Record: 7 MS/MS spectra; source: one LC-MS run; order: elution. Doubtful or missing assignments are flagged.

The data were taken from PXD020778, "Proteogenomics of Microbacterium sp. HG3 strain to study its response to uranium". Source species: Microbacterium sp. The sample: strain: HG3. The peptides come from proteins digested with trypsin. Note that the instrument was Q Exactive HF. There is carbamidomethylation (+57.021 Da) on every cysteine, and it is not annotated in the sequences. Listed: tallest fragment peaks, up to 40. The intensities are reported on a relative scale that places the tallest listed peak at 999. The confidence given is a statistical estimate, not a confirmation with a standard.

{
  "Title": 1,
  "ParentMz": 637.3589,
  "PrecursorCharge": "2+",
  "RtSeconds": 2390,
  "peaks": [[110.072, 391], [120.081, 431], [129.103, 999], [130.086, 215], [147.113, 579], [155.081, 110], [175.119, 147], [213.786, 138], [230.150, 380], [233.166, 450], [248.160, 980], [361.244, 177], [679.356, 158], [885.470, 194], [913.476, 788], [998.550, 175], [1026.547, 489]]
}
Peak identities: 147.11 [y1 +K], 248.16 [y2 +T], 361.24 [y3 +L], 679.36 [b5], 913.48 [b7 +PH], 1026.55 [b8 +L], 129.10 [y1-H2O], 130.09 [y1-NH3], 230.15 [y2-H2O], 233.17 [a2], 885.47 [a7], 998.55 [a8], 110.07 [H immonium], 120.08 [F immonium]
Top candidate: IFDRFPHLTK
Certainty: fairly confident
Other candidates: none found
Mass error: +4.2 ppm | Backbone bonds with an ion: 4 of 9

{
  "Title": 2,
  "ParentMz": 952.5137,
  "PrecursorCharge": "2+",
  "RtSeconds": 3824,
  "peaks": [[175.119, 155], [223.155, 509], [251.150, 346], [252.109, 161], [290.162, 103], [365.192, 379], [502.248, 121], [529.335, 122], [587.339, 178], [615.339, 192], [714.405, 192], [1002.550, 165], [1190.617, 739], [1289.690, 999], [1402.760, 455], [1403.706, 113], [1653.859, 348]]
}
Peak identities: 175.12 [y1 +R], 1002.55 [y10], 1190.62 [y12 +GM], 1289.69 [y13 +V], 1402.76 [y14 +I], 1653.86 [y17 +GGH], 251.15 [b2 +HI], 365.19 [b4 +GG], 502.25 [b5 +H], 615.34 [b6 +I], 714.41 [b7 +V], 1403.71 [b14], 290.16 [b3-H2O], 223.16 [a2], 587.34 [a6], 252.11 [int(GGH)]
Top candidate: HIGGHIVGMSTALEAIAAR
Certainty: fairly confident
Other candidates: none found
Mass error: +1.6 ppm | Backbone bonds with an ion: 8 of 18

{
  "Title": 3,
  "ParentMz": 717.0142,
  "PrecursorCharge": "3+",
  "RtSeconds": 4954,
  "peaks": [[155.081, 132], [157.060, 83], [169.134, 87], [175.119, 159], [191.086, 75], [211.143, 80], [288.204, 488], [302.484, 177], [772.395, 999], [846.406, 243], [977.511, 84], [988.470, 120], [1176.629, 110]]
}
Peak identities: 175.12 [y1 +R], 288.20 [y2 +L], 772.40 [y8], 988.47 [y10 +TD], 846.41 [b9], 155.08 [b2-CH4SO], 191.09 [a2]
Top candidate: M(ox)ATGEVLGALAMTDPGAGSDLR
Certainty: tentative
Other candidates: none found

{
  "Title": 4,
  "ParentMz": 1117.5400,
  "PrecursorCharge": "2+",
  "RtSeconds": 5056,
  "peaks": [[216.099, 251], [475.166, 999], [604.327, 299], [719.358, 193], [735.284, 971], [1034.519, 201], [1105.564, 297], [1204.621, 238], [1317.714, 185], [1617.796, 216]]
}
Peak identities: 604.33 [y6], 719.36 [y7 +D], 1034.52 [y10 +AML], 1105.56 [y11 +A], 1204.62 [y12 +V], 1317.71 [y13 +I], 1617.80 [y16 +NGE], 216.10 [b2 +SQ]
Top candidate: SQNSAENGEIVAAMLDGEATVK
Certainty: fairly confident
Other candidates: none found
Mass error: +5.5 ppm | Backbone bonds with an ion: 8 of 21

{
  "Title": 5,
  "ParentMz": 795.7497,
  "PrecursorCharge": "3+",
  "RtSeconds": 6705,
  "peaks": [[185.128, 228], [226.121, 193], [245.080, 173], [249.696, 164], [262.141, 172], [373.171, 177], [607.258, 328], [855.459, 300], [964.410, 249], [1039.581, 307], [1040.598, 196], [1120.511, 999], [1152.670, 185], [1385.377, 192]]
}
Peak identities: 262.14 [y2 +DK], 607.26 [y5 +SEE], 964.41 [y8 +DEL], 1120.51 [y10 +GV], 855.46 [b7], 1039.58 [b9 +IA], 1152.67 [b10 +I], 373.17 [y3-H2O], 226.12 [b2-NH3], 185.13 [int(IA)]
Top candidate: NKELQEIIAILGVDELSEEDK
Certainty: fairly confident
Other candidates: none found
Mass error: -2.1 ppm | Backbone bonds with an ion: 7 of 20

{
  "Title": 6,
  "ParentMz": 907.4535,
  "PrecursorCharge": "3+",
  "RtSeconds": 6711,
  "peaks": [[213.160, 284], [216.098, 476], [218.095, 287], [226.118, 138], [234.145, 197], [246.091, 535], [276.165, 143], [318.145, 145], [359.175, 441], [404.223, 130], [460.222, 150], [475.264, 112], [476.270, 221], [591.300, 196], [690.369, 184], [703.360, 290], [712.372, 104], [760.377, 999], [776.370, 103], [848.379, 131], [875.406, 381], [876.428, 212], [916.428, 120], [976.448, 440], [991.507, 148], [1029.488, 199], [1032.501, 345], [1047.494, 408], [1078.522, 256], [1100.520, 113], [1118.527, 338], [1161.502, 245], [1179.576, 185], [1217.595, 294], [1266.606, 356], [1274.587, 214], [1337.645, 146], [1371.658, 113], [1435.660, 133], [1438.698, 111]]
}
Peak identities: 276.17 [y2 +TR], 404.22 [y3 +Q], 475.26 [y4 +A], 703.36 [y6 +PM], 760.38 [y7 +G], 875.41 [y8 +D], 976.45 [y9 +T], 1047.49 [y10 +A], 1118.53 [y11 +A], 1217.60 [y12 +V], 246.09 [b2 +NM], 359.18 [b3 +I], 460.22 [b4 +T], 1029.49 [y10-H2O], 1100.52 [y11-H2O], 218.10 [a2], 213.16 [int(LV)]
Top candidate: NMITGAAQM(ox)DGAILVVAATDGPMAQTR as its M+1 isotope
Certainty: fairly confident
Other candidates: none found
Backbone bonds with an ion: 13 of 26

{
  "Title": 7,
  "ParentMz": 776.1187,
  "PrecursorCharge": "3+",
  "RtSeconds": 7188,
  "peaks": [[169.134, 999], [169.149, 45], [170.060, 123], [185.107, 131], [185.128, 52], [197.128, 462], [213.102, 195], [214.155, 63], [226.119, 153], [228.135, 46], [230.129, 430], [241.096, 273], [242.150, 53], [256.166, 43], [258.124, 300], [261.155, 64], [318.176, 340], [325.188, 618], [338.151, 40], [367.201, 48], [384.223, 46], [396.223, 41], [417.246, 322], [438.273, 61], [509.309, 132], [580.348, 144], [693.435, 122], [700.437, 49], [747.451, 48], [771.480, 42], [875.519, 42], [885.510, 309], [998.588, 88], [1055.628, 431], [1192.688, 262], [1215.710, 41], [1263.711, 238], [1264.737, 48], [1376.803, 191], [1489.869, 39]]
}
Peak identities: 261.16 [y2 +NK], 318.18 [y3 +G], 417.25 [y4 +V], 700.44 [y7 +GLI], 771.48 [y8 +A], 885.51 [y10 +GG], 998.59 [y11 +I], 1055.63 [y12 +G], 1192.69 [y13 +H], 1263.71 [y14 +A], 1376.80 [y15 +I], 1489.87 [y16 +I], 258.12 [b2 +WA], 230.13 [a2], 169.13 [int(PV-CO)], 185.13 [int(LA)], 197.13 [int(PV)], 214.16 [int(QL-CO)], 228.14 [int(VQ)], 242.15 [int(QL)], 256.17 [int(LAA)], 325.19 [int(PVQ)], 384.22 [int(QLAA)], 396.22 [int(APVQ)], 438.27 [int(PVQL)], 509.31 [int(PVQLA)], 580.35 [int(PVQLAA)]
Top candidate: WAPVQLAAIIAHGIGGAGLIVGNK
Certainty: confident
Other candidates: none found
Mass error: +0.9 ppm | Backbone bonds with an ion: 13 of 23